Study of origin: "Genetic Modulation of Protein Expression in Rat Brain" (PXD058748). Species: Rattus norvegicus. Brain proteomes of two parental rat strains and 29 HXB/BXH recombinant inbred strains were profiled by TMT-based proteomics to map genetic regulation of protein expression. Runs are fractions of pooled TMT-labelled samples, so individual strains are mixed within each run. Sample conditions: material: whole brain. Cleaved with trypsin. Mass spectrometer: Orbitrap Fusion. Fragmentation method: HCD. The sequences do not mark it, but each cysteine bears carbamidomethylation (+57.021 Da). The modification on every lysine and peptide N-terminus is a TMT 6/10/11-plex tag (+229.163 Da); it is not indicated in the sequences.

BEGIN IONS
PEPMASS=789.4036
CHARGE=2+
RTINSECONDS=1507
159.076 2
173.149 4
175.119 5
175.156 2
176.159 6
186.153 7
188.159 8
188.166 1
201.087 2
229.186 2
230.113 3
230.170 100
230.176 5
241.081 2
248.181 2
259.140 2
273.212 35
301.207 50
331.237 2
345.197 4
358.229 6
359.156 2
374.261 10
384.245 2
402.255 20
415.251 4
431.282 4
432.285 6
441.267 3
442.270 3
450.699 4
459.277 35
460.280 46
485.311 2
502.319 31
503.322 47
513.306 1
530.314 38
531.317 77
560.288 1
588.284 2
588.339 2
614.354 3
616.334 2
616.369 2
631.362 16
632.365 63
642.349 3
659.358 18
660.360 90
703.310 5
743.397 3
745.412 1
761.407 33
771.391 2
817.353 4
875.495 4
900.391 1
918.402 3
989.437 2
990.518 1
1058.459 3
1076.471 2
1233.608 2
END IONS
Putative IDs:
#1 DNEDNTASILTR, good
Modifications: only the fixed ones
Precursor error: +1.9 ppm
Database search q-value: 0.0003
Protein match: Cadherin 18 (Cdh18, F1M702)
Protein positions: 541-552
Taxon: Rattus norvegicus
Observed mass: 1576.793 Da
Residues whose order the peaks leave open: I9-T11
Peak labels: 230.170 is intact tag, 703.310 is b4, 175.119 is y1, 875.495 is y8, 345.197 is b1, 817.353 is b5, 918.402 is b6, 1058.459 is b8-H2O, 259.140 is y2-NH3, 1076.471 is b8, 1233.608 is y11, 588.284 is b3, 989.437 is b7, 485.311 is y4-NH3, 990.518 is y9, 560.288 is y10²⁺, 900.391 is b6-H2O